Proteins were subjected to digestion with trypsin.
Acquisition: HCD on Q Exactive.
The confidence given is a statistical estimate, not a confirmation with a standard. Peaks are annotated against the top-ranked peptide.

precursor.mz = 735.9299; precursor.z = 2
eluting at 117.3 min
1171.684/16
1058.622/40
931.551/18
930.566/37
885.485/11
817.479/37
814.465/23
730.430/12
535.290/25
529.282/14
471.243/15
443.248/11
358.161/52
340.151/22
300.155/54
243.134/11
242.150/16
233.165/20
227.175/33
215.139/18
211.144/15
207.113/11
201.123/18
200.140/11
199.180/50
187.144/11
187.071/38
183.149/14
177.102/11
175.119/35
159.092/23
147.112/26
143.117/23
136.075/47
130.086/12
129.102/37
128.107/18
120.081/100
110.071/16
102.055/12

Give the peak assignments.
175.119 -> y1 +R | 817.479 -> y7 | 930.566 -> y8 +L | 1058.622 -> y9 +Q | 187.071 -> b2 +DA | 300.155 -> b3 +L | 443.248 -> internal-LSEI | 102.055 -> Imm-E

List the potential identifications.
DALIQLSEIVLTR (high, 99%)

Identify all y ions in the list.
y1, y7, y8 and y9.

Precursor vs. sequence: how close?
theoretical_mz=735.9299; error=-0.1 ppm.

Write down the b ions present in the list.
b2 and b3.